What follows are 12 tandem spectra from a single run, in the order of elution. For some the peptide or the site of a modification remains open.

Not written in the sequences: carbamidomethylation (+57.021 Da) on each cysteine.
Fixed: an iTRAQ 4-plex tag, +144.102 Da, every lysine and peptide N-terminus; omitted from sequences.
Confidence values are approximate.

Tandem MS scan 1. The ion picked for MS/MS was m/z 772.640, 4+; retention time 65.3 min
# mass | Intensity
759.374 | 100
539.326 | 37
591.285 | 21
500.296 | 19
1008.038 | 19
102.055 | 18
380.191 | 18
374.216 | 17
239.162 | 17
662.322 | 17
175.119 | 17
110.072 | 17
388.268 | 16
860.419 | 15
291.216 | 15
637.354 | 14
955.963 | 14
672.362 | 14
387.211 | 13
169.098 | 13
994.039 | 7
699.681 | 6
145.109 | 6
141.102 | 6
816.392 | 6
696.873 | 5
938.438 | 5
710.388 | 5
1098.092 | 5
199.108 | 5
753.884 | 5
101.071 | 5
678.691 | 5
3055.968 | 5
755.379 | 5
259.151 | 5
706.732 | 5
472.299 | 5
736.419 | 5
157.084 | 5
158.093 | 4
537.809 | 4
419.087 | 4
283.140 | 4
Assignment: NQIHVKS[Phospho]PPREGSQGELTPANSQSR via the M+2 peak - confident, 98%
Calculated mass: 3084.5346 Da
Explained intensity: 72%
Backbone bonds with an ion: 11 of 24
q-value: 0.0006
Marked peaks:
759.37  y7
539.33  b7-H3PO4²⁺
591.29  y5
500.30  b3
1008.04  b16-H3PO4²⁺
102.06  Imm-E
380.19  y7²⁺
662.32  y6
175.12  y1
110.07  Imm-H
860.42  y8
637.35  b4
955.96  y18²⁺
387.21  b2
169.10  internal PA
145.11  intact tag
141.10  internal PA-CO
199.11  internal TP
101.07  Imm-Q
259.15  b1
472.30  a3
736.42  b5
158.09  y1-NH3
283.14  internal PAN

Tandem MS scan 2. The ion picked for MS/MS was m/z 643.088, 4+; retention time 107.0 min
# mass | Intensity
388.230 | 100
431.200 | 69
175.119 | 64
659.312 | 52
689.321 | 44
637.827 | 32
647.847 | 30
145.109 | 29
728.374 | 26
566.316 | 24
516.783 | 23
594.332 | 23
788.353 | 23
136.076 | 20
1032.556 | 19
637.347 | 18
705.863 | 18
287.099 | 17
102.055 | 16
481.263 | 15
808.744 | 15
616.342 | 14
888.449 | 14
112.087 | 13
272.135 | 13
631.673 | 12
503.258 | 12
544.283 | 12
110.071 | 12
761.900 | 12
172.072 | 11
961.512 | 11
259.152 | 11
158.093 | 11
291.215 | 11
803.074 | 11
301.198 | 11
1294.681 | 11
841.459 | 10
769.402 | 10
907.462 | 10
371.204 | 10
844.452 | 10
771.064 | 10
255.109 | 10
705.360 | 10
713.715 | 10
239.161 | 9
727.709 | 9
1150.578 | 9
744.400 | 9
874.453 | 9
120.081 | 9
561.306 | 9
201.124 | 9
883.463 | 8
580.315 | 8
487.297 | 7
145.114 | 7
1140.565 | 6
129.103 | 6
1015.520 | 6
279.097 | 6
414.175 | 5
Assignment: NGDLDEVKDYVAKGEDVNR via the M+1 peak - confident, 99%
Calculated mass: 2567.3193 Da
Explained intensity: 73%
Backbone bonds with an ion: 15 of 18
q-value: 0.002
Marked peaks:
388.23  y3
431.20  b3
175.12  y1
659.31  b5
689.32  y6
637.83  b9²⁺
647.85  y10²⁺
145.11  intact tag
566.32  y9²⁺
516.78  y8²⁺
594.33  y13³⁺
788.35  b6
136.08  Imm-Y
1032.56  y8
637.35  y14³⁺
705.86  y11²⁺ 13C
102.06  Imm-E
481.26  y7²⁺
616.34  internal DEVK
112.09  Imm-R-NH3
272.14  y2-NH3
503.26  y4
544.28  b4
961.51  y7
259.15  b1
158.09  y1-NH3
1294.68  y10
841.46  y12²⁺
371.20  y3-NH3
705.36  y11²⁺
727.71  b16³⁺
561.31  y12³⁺
580.32  b8²⁺
487.30  internal VKD
1015.52  y8-NH3
279.10  internal DY
414.18  b3-NH3

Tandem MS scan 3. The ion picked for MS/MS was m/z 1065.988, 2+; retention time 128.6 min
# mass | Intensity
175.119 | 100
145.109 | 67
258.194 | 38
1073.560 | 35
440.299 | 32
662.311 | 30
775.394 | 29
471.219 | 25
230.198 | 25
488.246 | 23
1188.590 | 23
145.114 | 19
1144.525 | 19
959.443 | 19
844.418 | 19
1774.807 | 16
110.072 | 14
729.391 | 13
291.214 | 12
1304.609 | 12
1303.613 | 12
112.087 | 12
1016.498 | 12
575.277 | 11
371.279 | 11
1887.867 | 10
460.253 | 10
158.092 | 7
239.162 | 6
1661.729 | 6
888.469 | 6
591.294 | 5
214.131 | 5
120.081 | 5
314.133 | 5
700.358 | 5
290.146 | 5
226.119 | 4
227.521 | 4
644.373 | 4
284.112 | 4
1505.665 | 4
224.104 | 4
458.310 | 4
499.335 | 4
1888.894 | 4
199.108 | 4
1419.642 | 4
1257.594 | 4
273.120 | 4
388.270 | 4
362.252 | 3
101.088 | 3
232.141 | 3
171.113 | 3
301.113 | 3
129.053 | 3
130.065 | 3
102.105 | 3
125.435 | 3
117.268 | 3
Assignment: LLSS[Phospho]SDDDANILSSPTDR via the M+1 peak - likely, 80%; LLS[Phospho]SSDDDANILSSPTDR via the M+1 peak - unlikely, 15%
Marked peaks for the leading candidate:
175.12  y1
145.11  intact tag
258.19  b1
1073.56  y10
440.30  b3-H2O
662.31  y6
775.39  y7
471.22  y4-NH3
230.20  a1
488.25  y4
1188.59  y11
1144.53  b10-H3PO4
959.44  b8-H3PO4
844.42  b7-H3PO4
1774.81  y17-H3PO4
729.39  b6-H3PO4
1304.61  y12 13C
1303.61  y12
112.09  Imm-R-NH3
1016.50  precursor-H3PO4²⁺
575.28  y5
371.28  b2
158.09  y1-NH3
1661.73  y16-H3PO4
314.13  internal PTD
290.15  y2
1505.67  y14
458.31  b3
199.11  internal PT
273.12  y2-NH3
171.11  internal PT-CO
301.11  internal DAN

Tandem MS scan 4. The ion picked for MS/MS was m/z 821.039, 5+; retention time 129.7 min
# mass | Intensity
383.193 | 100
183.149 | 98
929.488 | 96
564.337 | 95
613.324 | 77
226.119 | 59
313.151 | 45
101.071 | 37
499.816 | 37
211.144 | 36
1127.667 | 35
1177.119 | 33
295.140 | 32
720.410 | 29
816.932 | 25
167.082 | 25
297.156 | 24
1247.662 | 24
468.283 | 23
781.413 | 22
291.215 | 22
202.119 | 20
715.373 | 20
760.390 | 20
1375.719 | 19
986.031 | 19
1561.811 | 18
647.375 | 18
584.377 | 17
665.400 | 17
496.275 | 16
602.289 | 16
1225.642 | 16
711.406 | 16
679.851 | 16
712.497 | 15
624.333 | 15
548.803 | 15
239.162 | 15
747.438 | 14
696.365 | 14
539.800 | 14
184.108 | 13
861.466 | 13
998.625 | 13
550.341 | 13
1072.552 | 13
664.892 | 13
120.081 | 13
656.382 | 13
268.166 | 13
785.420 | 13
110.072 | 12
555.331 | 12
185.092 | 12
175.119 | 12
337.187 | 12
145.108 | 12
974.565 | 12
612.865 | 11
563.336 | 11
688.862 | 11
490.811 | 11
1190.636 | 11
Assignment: KIS[Phospho]LGTQEPSQPLPLGDLPQASVQGSELNYHRK via the M+1 peak - likely, 70%; KISLGT[Phospho]QEPSQPLPLGDLPQASVQGSELNYHRK via the M+1 peak - unlikely, 30%
Marked peaks for the leading candidate:
383.19  internal PLGD
183.15  internal PL-CO
929.49  y15²⁺
564.34  b8-H3PO4²⁺
613.32  b8²⁺
226.12  internal QP
313.15  internal PSQ
101.07  Imm-Q
499.82  b7-H3PO4²⁺
211.14  internal PL
1127.67  b8-H3PO4
1177.12  y20²⁺
295.14  internal PSQ-H2O
720.41  b11-H3PO4²⁺
816.93  y13²⁺
167.08  internal PS-H2O
297.16  internal PQA
1247.66  y9
781.41  y12²⁺
291.22  y1
760.39  b11-H2O²⁺
1375.72  y10
986.03  y16²⁺
1561.81  y12
584.38  y3
496.28  internal PLGDL
1225.64  b8
679.85  y10-NH3²⁺
712.50  b4-H3PO4
624.33  y9²⁺
548.80  b7²⁺
747.44  y4
696.37  b10-H2O²⁺
539.80  b7-H2O²⁺
998.63  b7-H3PO4
656.38  b10-H3PO4²⁺
268.17  internal PLG
110.07  Imm-H
185.09  internal PS
145.11  intact tag
974.57  y6
612.87  b9-H3PO4²⁺
1190.64  y8

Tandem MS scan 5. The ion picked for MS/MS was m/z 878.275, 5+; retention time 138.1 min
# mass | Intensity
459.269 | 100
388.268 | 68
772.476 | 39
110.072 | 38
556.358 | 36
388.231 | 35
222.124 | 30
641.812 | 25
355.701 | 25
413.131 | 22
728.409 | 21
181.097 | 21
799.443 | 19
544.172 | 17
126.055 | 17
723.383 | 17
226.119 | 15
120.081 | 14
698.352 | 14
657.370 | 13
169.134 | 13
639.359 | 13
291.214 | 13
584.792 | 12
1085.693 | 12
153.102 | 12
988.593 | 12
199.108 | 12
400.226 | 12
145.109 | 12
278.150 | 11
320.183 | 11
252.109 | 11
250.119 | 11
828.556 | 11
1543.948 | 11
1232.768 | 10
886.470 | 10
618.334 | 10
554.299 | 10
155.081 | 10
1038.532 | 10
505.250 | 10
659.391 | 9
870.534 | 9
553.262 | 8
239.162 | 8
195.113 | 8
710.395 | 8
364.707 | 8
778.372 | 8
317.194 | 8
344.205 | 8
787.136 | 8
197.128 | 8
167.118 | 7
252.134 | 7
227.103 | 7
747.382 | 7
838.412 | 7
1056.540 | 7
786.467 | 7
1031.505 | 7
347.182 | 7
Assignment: ATAAPTAASST[Phospho]PPPEGATPQPGVHNLPVPTLFGTVKPAPK via the M+2 peak - possible, 50%; ATAAPTAASS[Phospho]TPPPEGATPQPGVHNLPVPTLFGTVKPAPK via the M+2 peak - unlikely, 20%; ATAAPTAASSTPPPEGAT[Phospho]PQPGVHNLPVPTLFGTVKPAPK via the M+2 peak - unlikely, 15%
Marked peaks for the leading candidate:
459.27  b4
388.27  y2
772.48  y12²⁺
110.07  Imm-H
556.36  y4
388.23  b3
728.41  b7
181.10  internal PT-H2O
799.44  b8
226.12  internal PQ
120.08  Imm-F
657.37  b6
169.13  internal PV-CO
639.36  b6-H2O
291.21  y1
1085.69  y8
199.11  internal PT
145.11  intact tag
252.11  internal HN
828.56  y5
1543.95  y12
1232.77  y9
886.47  b9
618.33  internal PGVHNL
155.08  internal PG
505.25  internal PGVHN
870.53  y14²⁺
553.26  internal PPEGAT
195.11  internal PP
710.40  b7-H2O
317.19  b2
197.13  internal PV
167.12  internal PP-CO
227.10  internal PE
1056.54  b11-H3PO4
786.47  y20³⁺

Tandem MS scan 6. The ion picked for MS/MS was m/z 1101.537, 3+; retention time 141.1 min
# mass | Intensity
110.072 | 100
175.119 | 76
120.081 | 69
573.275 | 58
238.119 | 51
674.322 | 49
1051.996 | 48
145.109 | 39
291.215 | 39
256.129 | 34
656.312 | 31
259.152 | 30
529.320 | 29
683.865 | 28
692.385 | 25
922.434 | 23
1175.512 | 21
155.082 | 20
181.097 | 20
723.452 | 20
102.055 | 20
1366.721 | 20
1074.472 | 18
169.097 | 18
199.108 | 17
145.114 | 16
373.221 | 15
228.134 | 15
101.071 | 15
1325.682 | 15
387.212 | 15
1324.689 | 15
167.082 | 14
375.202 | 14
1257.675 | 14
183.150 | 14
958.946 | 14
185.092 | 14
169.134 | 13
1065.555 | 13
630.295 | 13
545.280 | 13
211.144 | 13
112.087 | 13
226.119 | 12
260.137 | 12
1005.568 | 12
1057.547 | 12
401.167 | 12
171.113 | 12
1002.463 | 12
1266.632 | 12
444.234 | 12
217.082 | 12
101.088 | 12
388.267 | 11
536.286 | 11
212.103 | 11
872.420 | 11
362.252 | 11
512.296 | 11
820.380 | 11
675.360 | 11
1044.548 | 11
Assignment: NQGETPTSDTPGTFFLPASLSANNT[Phospho]PTRR via the M+1 peak - possible, 55%; NQGETPTSDTPGTFFLPASLS[Phospho]ANNTPTRR via the M+1 peak - unlikely, 15%; NQGETPTSDTPGTFFLPAS[Phospho]LSANNTPTRR via the M+1 peak - unlikely, 15%
Marked peaks for the leading candidate:
175.12  y1
120.08  Imm-F
573.28  b4
238.12  internal TPG-H2O
674.32  b5
145.11  intact tag
256.13  internal TPG
656.31  b5-H2O
259.15  b1
529.32  y4
683.87  y13-H3PO4²⁺
1175.51  b10
102.06  Imm-E
1366.72  y13-H3PO4
1074.47  b9
101.07  Imm-Q
387.21  b2
1065.56  y20-H3PO4²⁺
545.28  a4
112.09  Imm-R-NH3
401.17  internal PTSD
444.23  b3
872.42  b7
512.30  y4-NH3

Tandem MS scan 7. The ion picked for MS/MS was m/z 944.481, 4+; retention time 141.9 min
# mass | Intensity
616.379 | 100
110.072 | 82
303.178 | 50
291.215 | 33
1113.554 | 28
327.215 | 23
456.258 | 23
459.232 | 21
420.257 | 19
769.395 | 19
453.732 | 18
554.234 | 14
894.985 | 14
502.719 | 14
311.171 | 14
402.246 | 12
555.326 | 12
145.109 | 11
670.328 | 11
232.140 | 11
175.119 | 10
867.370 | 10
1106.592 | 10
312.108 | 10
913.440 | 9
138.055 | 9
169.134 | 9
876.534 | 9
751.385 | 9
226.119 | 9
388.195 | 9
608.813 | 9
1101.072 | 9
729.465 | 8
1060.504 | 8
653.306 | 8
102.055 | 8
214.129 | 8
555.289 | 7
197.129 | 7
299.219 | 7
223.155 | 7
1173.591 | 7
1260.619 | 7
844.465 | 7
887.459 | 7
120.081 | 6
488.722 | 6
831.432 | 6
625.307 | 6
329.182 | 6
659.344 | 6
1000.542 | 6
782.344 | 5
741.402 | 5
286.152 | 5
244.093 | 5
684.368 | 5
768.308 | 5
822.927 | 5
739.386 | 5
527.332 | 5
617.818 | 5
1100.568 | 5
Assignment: SSS[Phospho]APNVHINTIEPVNIDEKFPEVELQDQR via the M+1 peak - possible, 50%; SS[Phospho]SAPNVHINTIEPVNIDEKFPEVELQDQR via the M+1 peak - unlikely, 35%; S[Phospho]SSAPNVHINTIEPVNIDEKFPEVELQDQR via the M+1 peak - unlikely, 15%
Marked peaks for the leading candidate:
110.07  Imm-H
303.18  y2
1113.55  y9
459.23  b4-H3PO4
769.40  b7-H3PO4
453.73  b8-H3PO4²⁺
502.72  b8²⁺
311.17  internal PNV
402.25  internal EK
145.11  intact tag
670.33  b6-H3PO4
232.14  b1
175.12  y1
867.37  b7
169.13  internal PV-CO
388.20  b3-H3PO4
1101.07  y17²⁺ 13C
102.06  Imm-E
197.13  internal PV
1260.62  y10
887.46  y7
120.08  Imm-F
831.43  y12²⁺
329.18  internal INT
659.34  y5
286.15  y2-NH3
244.09  internal QD
768.31  b6
822.93  y12-NH3²⁺
617.82  b11-H3PO4²⁺
1100.57  y17²⁺

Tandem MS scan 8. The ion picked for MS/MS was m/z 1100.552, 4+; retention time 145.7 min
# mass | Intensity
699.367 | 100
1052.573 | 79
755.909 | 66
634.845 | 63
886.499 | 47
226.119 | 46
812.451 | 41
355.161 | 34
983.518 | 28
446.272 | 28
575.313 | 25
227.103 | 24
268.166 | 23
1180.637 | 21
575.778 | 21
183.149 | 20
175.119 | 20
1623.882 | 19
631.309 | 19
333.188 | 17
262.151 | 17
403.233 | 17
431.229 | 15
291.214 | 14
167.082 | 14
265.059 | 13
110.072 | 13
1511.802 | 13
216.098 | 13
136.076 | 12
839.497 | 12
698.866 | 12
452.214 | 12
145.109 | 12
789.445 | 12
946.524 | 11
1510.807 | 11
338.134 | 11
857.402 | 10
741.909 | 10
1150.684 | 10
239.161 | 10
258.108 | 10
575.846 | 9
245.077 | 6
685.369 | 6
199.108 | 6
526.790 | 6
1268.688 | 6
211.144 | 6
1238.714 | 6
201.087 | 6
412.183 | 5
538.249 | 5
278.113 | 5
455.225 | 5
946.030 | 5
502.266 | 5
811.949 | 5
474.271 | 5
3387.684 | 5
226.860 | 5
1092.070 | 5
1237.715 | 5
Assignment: GVHKEGSLGDELLPLGYAEPEPQEGASAGAPS[Phospho]PTLELASR via the M+1 peak - probable, 85%
Calculated mass: 4397.1672 Da
Explained intensity: 82%
Backbone bonds with an ion: 14 of 39
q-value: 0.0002
Marked peaks:
699.37  b11²⁺
1052.57  y10-H3PO4
755.91  b12²⁺
634.85  b10²⁺
886.50  y8
226.12  internal PQ
812.45  b13²⁺
355.16  internal EPQ
446.27  y4
575.31  y5
227.10  internal EP
268.17  internal PLG
1180.64  y12-H3PO4
575.78  y10²⁺
183.15  internal LP-CO
175.12  y1
1623.88  b13
631.31  internal PLGYAE
333.19  y3
262.15  y2
431.23  internal PLGY
265.06  internal PS[Phospho]
110.07  Imm-H
1511.80  b12 13C
216.10  internal GAS
136.08  Imm-Y
839.50  b5
452.21  internal PEPQ
145.11  intact tag
789.45  y7
946.52  b16²⁺ 13C
1510.81  b12
258.11  internal QE
245.08  internal DE
199.11  internal PT
526.79  y10-H3PO4²⁺
1268.69  b10
211.14  internal LP
201.09  internal AE
412.18  internal PQEG
946.03  b16²⁺
502.27  internal PLGYA

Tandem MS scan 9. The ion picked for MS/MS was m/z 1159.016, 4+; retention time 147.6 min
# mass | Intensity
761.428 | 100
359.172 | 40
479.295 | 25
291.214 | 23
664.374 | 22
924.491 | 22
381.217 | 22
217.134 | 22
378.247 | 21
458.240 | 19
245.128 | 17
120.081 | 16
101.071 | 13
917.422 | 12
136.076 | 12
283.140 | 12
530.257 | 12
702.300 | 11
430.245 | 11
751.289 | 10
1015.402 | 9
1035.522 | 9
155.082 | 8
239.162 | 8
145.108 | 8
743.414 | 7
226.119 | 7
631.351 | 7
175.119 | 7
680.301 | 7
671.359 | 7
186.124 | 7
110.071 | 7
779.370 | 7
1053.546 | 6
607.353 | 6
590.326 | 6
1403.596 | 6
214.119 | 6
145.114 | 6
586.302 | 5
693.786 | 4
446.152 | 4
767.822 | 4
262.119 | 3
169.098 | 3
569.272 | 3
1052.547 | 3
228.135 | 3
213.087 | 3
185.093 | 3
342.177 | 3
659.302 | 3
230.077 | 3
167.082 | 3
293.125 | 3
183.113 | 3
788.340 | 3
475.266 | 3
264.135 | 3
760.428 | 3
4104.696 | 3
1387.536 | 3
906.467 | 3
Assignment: VRSS[Phospho]DMDQQDDMLSGMENSNVSENDIPFNVQYPGQTSK via the M+2 peak - possible, 45%; VRS[Phospho]SDMDQQDDMLSGMENSNVSENDIPFNVQYPGQTSK via the M+2 peak - unlikely, 30%
Marked peaks for the leading candidate:
761.43  y6
359.17  internal PFN
479.30  y3
291.21  y1
664.37  y5
924.49  y7
381.22  y6²⁺
217.13  internal PF-CO
378.25  y2
458.24  internal PFNV
245.13  internal PF
120.08  Imm-F
101.07  Imm-Q
917.42  b7-H3PO4
136.08  Imm-Y
283.14  internal PGQ
702.30  b11-H3PO4²⁺
751.29  b11²⁺
1015.40  b7
1035.52  y8-NH3
155.08  internal PG
145.11  intact tag
743.41  y6-H2O
671.36  b5-H3PO4
186.12  internal NV-CO
1053.55  y8 13C
607.35  y4
590.33  y4-NH3
1403.60  b11-H3PO4
214.12  internal NV
586.30  internal PFNVQ
446.15  internal SEND
767.82  b12-H3PO4²⁺
262.12  internal FN
1052.55  y8
228.14  internal VQ
342.18  internal NVQ
230.08  internal ND

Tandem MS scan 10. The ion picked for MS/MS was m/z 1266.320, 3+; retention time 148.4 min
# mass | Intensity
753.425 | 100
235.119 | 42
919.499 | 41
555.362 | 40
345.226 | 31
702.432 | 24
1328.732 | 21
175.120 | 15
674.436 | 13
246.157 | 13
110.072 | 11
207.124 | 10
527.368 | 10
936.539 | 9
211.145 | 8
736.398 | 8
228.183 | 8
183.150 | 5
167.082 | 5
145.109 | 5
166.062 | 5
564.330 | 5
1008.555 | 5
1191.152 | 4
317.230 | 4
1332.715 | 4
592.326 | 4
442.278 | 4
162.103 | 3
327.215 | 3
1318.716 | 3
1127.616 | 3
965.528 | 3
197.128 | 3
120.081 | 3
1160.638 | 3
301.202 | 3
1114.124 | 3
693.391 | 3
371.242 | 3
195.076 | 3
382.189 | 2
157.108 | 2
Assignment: TVPLFPHPS[Phospho]VPSLSPTESKPALQPS[Phospho]PPTSPVR via the M+1 peak - likely, 65%; TVPLFPHPSVPS[Phospho]LSPTESKPALQPS[Phospho]PPTSPVR via the M+1 peak - unlikely, 15%; TVPLFPHPSVPSLS[Phospho]PTESKPALQPS[Phospho]PPTSPVR via the M+1 peak - unlikely, 5%
Marked peaks for the leading candidate:
753.43  y7
235.12  internal PH
919.50  y9-H3PO4
555.36  b4
345.23  b2
702.43  b5
1328.73  y13-H3PO4
175.12  y1
674.44  a5
246.16  b1
110.07  Imm-H
207.12  internal PH-CO
527.37  a4
936.54  b7
211.15  internal PL
736.40  y7-NH3
183.15  internal PL-CO
145.11  intact tag
317.23  a2
592.33  internal PLFPH
442.28  b3
327.22  b2-H2O
197.13  internal VP
120.08  Imm-F
1160.64  y11-H3PO4
693.39  b12-H3PO4²⁺
371.24  y3
382.19  internal FPH
157.11  y1-H2O

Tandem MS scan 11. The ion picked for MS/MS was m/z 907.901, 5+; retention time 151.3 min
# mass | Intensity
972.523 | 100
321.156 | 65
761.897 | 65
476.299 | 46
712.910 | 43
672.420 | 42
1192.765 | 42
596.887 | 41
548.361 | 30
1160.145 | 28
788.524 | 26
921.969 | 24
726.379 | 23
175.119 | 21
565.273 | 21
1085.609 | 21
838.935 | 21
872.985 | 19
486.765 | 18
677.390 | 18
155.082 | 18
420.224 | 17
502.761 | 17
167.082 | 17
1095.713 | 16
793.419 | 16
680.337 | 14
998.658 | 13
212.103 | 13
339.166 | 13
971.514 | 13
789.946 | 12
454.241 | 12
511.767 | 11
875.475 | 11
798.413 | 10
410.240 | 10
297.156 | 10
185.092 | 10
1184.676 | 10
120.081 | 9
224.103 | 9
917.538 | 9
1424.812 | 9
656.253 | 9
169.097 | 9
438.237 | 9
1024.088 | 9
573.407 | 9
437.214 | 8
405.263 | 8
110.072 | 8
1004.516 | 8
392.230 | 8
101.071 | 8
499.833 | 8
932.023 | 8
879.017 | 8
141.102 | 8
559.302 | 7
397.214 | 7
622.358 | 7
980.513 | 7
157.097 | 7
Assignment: KRPESVGS[Phospho]LEAPGPSVIAAPPSGGGNLLQTLVLPPSKEDR via the M+2 peak - possible, 55%; KRPES[Phospho]VGSLEAPGPSVIAAPPSGGGNLLQTLVLPPSKEDR via the M+2 peak - unlikely, 35%
Marked peaks for the leading candidate:
972.52  y7
761.90  b11²⁺
712.91  b11-H3PO4²⁺
1160.15  y21²⁺
921.97  b15-H2O²⁺
726.38  b10²⁺
175.12  y1
1085.61  y8
838.94  b13²⁺
486.77  y7²⁺
677.39  b10-H3PO4²⁺
339.17  internal PGPS
971.51  b16-H2O²⁺
789.95  b13-H3PO4²⁺
875.48  y6
798.41  internal PPSKED
1184.68  y9
1424.81  b11-H3PO4
438.24  y6²⁺
573.41  b2
101.07  Imm-Q
980.51  b16²⁺

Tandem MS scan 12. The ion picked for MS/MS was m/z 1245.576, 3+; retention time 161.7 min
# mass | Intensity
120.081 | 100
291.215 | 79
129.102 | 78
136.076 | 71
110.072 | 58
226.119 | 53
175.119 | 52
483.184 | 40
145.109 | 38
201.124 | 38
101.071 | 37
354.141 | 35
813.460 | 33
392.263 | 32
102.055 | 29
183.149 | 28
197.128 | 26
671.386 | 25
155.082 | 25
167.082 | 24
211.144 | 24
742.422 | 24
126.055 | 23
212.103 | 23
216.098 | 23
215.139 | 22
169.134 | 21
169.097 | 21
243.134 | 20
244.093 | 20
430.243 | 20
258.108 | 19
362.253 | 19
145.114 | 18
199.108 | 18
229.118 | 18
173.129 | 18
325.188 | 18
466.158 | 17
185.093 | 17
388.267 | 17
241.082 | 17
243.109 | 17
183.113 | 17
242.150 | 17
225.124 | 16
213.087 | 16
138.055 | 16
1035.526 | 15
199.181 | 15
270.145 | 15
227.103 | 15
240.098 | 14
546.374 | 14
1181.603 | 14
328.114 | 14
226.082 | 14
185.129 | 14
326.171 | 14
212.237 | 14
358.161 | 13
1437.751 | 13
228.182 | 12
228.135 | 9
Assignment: IGDLQAAIEDEMESDENEDLINS[Phospho]LQDMVTK via the M+1 peak - possible, 45%; IGDLQAAIEDEMES[Phospho]DENEDLINSLQDMVTK via the M+1 peak - unlikely, 5%
Marked peaks for the leading candidate:
291.22  y1
145.11  intact tag
101.07  Imm-Q
813.46  b7
392.26  y2
102.06  Imm-E
671.39  b5
742.42  b6
430.24  b3

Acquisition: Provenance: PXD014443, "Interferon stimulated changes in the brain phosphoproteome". In terms of species, the sample is from Mus musculus. Digestion protease: trypsin. The instrument in this experiment was Q Exactive.